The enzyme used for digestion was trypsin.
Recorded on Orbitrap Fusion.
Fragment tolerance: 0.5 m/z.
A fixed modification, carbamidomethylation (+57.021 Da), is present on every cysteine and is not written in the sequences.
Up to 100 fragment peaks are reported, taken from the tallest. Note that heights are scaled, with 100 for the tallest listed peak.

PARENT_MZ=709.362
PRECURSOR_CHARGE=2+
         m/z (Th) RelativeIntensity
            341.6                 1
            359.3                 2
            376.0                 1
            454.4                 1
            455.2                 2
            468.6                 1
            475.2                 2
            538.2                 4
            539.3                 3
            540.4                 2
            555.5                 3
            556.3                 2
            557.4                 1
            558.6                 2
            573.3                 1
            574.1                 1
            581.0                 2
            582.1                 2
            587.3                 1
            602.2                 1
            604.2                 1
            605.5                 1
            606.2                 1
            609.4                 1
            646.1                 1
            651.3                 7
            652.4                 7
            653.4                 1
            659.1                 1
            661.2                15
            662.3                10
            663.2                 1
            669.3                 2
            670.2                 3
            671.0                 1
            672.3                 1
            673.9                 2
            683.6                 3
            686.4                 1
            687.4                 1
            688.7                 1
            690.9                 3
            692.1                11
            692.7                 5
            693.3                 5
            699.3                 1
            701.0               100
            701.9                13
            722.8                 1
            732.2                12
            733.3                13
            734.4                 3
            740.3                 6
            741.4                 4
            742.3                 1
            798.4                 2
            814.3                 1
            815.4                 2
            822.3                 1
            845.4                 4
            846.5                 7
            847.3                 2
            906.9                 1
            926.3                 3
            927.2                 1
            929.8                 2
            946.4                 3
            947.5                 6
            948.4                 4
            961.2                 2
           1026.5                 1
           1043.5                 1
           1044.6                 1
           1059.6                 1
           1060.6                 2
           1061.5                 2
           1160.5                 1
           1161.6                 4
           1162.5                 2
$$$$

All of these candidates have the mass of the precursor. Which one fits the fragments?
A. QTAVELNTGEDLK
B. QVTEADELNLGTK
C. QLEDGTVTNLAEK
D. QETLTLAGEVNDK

Option D.

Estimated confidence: 99%
Explained peaks:
475.2: y4
661.2: y6
732.2: y7
845.4: y8
946.4: y9
455.2: b4-NH3
556.3: b5-NH3
669.3: b6-NH3
740.3: b7-NH3
926.3: b9-NH3
927.2: b9-NH3 iso1